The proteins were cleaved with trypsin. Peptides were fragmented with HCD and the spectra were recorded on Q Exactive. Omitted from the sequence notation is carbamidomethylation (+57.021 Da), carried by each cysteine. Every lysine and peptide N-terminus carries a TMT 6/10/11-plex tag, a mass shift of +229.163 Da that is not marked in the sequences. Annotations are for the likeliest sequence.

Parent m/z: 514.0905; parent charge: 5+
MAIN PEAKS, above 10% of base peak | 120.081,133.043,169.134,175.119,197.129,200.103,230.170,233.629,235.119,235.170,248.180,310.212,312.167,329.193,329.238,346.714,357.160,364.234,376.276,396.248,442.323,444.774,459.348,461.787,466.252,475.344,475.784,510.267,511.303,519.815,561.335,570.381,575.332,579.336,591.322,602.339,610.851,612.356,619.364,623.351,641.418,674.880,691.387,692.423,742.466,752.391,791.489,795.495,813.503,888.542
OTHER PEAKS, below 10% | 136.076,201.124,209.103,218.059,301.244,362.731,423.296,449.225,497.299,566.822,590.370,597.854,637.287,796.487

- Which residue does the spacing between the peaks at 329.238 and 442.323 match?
  A gap of 113.085 fits leucine or isoleucine (L/I), residue mass 113.084.

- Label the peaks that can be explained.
  y1 +R (175.12); y3 +PG (329.19); y4 +H (466.25); y4(2+) (233.63); y5 +I (579.34); y6 +I (692.42); y6(2+) (346.71); y7 +V (791.49); y7(2+) (396.25); y8 +P (888.54); y8(2+) (444.77); b1 +V (329.24); b2 +L (442.32); b3 +Q (570.38); b4 +A (641.42); b5 +T (742.47); b6 +A (813.50); b7(2+) +H (475.78); b8(2+) +A (511.30); b9(2+) +Q (575.33); b10(2+) +A (610.85); b11(2+) +Q (674.88); y3-NH3 (312.17); y4-NH3 (449.23); b6-H2O (795.50); b9-NH3(2+) (566.82); b10-NH3(2+) (602.34); a1 (301.24); internal PV-CO (169.13); internal PV (197.13); internal QA (200.10); internal AH (209.10); internal GC (218.06); internal HP (235.12); internal PVI (310.21); internal CPV (357.16); internal IIH (364.23); internal PVII (423.30); immonium C(cam) (133.04); intact tag (230.17)

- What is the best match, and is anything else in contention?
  {"VLQATAHAQAQLGCPVIIHPGR": "99%"}

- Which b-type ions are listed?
  b1, b2, b3, b4, b5, b6, b7, b8, b9, b10 and b11.